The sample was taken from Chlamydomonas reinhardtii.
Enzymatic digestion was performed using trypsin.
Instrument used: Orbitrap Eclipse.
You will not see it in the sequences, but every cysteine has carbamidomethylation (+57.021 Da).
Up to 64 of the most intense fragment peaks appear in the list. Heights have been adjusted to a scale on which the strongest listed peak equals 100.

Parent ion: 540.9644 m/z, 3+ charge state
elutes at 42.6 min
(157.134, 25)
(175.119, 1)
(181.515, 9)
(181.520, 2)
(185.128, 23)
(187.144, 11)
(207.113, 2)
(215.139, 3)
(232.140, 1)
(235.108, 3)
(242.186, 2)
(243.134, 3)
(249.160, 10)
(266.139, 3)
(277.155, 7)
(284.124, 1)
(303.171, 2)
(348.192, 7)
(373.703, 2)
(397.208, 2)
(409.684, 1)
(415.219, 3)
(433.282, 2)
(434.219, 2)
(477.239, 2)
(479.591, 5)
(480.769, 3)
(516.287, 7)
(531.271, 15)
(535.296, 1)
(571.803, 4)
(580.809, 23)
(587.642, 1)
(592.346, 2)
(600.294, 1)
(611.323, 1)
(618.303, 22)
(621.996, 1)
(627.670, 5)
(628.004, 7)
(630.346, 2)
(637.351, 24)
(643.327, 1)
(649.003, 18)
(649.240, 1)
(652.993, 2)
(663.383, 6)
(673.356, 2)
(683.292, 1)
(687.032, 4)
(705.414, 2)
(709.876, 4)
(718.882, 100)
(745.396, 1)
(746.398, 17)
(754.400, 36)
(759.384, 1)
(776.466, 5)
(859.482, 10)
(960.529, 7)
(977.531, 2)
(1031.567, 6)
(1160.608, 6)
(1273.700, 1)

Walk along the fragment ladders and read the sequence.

The precursor sits at m/z 540.9644 with charge 3+, so the neutral mass is 1619.871 Da.

y-ion series, C-terminus onward, starting at 19.018 (water plus a proton):
y1 175.119: +156.101 = R
y2 232.140: +57.021 = G
y4 434.219: +202.079 = a gap, perhaps A + M, or T + T
y5 531.271: +97.052 = P
y6 618.303: +87.032 = S
y7 746.398: +128.095 = K
y8 859.482: +113.084 = L/I
y9 960.529: +101.047 = T
y10 1031.567: +71.038 = A
y11 1160.608: +129.041 = E
y12 1273.700: +113.092 = L/I
Remainder from the last y ion to MH+: 347.18 = a gap (residues unknown)

The b series is read from the N-terminus and starts from a proton (1.007):
b2 185.128: +184.121 = a gap, perhaps A + L/I
b3 348.192: +163.064 = Y

Putting the steps together: [184.121 Da]YLEATLKSP[202.079 Da]GR. This is not a full sequence. L stands for leucine or isoleucine, which have the same mass.

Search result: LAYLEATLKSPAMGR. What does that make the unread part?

Gap 184.121 -> LA (184.121)
Gap 202.079 -> AM (202.078)
Calculated mass 1619.871 Da; observed 1619.871 Da.

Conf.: confident, 99%
Assignments: y13++ (718.882); y14++ (754.400); a2 (157.134); y12++ (637.351); b2 (185.128); y11++ (580.809); y6 (618.303); y7 (746.398); y5 (531.271); int(TL-CO) (187.144); int(YL-CO) (249.160); y8 (859.482); b3 (348.192); y10++ (516.287); int(YL) (277.155); y9 (960.529); y11 (1160.608); y10 (1031.567); y13+++ (479.591); y11-H2O++ (571.803); y13-H2O++ (709.876); int(TL) (215.139); y9++ (480.769); y5++ (266.139); int(LE) (243.134); int(LEAT) (415.219); int(AY) (235.108); y7++ (373.703); int(AY-CO) (207.113); int(LK) (242.186); y4 (434.219); y12 (1273.700); y1 (175.119); y14-H2O++ (745.396); y2 (232.140); y6-H2O (600.294)